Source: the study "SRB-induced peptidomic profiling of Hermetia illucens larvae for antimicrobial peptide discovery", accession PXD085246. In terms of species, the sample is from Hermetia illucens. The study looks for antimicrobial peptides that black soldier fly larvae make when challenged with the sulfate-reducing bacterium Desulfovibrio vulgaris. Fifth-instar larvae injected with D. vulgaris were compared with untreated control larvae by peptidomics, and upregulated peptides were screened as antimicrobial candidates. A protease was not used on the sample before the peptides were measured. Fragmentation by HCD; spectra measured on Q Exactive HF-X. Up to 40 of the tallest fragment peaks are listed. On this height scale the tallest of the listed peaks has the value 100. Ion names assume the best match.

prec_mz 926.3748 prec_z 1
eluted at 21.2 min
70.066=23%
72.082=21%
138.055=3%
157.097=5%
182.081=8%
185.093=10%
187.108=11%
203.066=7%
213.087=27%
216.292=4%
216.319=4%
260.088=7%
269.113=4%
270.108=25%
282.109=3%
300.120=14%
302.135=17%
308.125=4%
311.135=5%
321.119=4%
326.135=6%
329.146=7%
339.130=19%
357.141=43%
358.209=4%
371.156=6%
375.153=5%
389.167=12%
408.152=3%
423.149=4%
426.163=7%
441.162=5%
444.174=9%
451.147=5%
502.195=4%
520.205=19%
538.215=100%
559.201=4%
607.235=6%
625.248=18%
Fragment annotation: 182.081 [y1], 269.113 [y2], 326.135 [y3], 441.162 [y4], 538.215 [y5], 625.248 [y6], 203.066 [b2], 302.135 [b3], 389.167 [b4], 308.125 [y3-H2O], 423.149 [y4-H2O], 520.205 [y5-H2O], 607.235 [y6-H2O], 371.156 [b4-H2O], 157.097 [internal SP-CO], 185.093 [internal SP], 187.108 [internal VS], 213.087 [internal PD], 260.088 [internal DGS], 270.108 [internal PDG], 282.109 [internal SPD-H2O], 300.120 [internal SPD], 357.141 [internal SPDG], 70.066 [imm(P)], 72.082 [imm(V)]
Peptide: SDVSPDGSY (99%)
Theoretical neutral mass: 925.3665 Da | Error: +1.1 ppm | Explained intensity: 82% | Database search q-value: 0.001